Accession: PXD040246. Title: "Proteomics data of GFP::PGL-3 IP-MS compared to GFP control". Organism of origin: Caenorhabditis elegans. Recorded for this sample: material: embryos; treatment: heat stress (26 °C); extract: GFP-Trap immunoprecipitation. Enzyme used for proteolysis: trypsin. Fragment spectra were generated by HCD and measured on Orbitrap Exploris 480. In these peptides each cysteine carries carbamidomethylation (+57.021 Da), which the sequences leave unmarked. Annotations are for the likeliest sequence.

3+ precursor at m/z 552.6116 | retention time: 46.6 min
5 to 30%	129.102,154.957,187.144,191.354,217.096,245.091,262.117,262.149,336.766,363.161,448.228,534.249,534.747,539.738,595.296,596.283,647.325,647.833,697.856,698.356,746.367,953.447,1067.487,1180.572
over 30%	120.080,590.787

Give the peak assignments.
y2 +SR 262.15 | y3 +W 448.23 | y4 +F 595.30 | y7 +DDK 953.45 | y8 +N 1067.49 | y8(2+) 534.25 | y9 +L 1180.57 | y9(2+) 590.79 | y10(2+) +I 647.33 | y11(2+) +T 697.86 | b2 +FN 262.12 | b3 +T 363.16 | y12-17(2+) 746.37 | b2-17 245.09 | b10-17(2+) 596.28 | imm. F 120.08 | y8(2+) isotope 534.75

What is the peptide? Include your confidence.
  FNTILNDDKFWSR	high